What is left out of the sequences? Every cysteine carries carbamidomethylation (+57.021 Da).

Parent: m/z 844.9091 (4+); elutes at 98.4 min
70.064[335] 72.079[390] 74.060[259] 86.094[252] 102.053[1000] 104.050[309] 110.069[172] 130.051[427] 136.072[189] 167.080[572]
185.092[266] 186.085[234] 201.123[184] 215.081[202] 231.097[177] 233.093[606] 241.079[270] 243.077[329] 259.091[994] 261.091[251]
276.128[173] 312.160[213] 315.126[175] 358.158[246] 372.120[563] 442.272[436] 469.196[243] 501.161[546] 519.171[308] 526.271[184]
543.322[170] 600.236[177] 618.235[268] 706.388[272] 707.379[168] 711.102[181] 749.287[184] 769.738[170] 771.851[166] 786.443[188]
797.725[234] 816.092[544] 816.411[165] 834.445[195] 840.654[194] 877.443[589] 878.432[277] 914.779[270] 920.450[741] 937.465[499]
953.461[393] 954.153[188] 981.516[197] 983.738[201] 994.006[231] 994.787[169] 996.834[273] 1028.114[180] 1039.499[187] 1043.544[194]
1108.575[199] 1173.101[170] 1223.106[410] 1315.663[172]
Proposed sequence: EMEEVEGQTEEVIFDHLHATAFQYTPLGR
Match probability: 90%
Molecular formula: C149H222N38O50S; Monoisotopic mass: 3375.5718 Da; Share of listed intensity explained: 66%; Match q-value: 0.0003; Protein: mitochondrial processing peptidase (L484_021009, W9QID6); Measured neutral mass: 3375.607 Da; Residues whose order the peaks leave open: E1-M2, G7-Q8, T9-E11, F14-A21, P26-R29
Peaks accounted for:
70.064[335][immonium P] 72.079[390][immonium V] 74.060[259][immonium T] 86.094[252][immonium L/I] 102.053[1000][a1] 104.050[309][immonium M] 110.069[172][immonium H] 130.051[427][n/a] 136.072[189][n/a] 167.080[572][n/a]
185.092[266][n/a] 186.085[234][int. GQ] 201.123[184][n/a] 215.081[202][n/a] 231.097[177][int. TE] 233.093[606][a2] 241.079[270][int. EE-H2O] 243.077[329][b2-H2O] 259.091[994][int. EE] 261.091[251][b2]
276.128[173][n/a] 312.160[213][n/a] 315.126[175][int. EGQ] 358.158[246][int. EEV] 372.120[563][b3-H2O] 442.272[436][y4] 469.196[243][n/a] 501.161[546][b4-H2O] 519.171[308][b4] 526.271[184][n/a]
543.322[170][y5] 600.236[177][b5-H2O] 618.235[268][b5] 706.388[272][y6] 707.379[168][n/a] 711.102[181][n/a] 749.287[184][n/a] 769.738[170][n/a] 771.851[166][n/a] 786.443[188][n/a]
797.725[234][n/a] 816.092[544][n/a] 816.411[165][n/a] 834.445[195][y7] 840.654[194][precursor-NH3⁴⁺] 877.443[589][y23³⁺] 878.432[277][n/a] 914.779[270][n/a] 920.450[741][y24³⁺] 937.465[499][y16²⁺]
953.461[393][y25³⁺] 954.153[188][n/a] 981.516[197][y8] 983.738[201][n/a] 994.006[231][y17²⁺] 994.787[169][n/a] 996.834[273][n/a] 1028.114[180][n/a] 1039.499[187][y27³⁺] 1043.544[194][y18²⁺]
1108.575[199][n/a] 1173.101[170][n/a] 1223.106[410][y21²⁺] 1315.663[172][y23²⁺]

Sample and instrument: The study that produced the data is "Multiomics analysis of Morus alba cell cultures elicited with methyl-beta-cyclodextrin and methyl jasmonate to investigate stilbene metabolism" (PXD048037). Sample organism: Morus alba. Enzyme used for proteolysis: trypsin. Instrument used: 6550 iFunnel Q-TOF LC/MS. Fragmentation used: CID.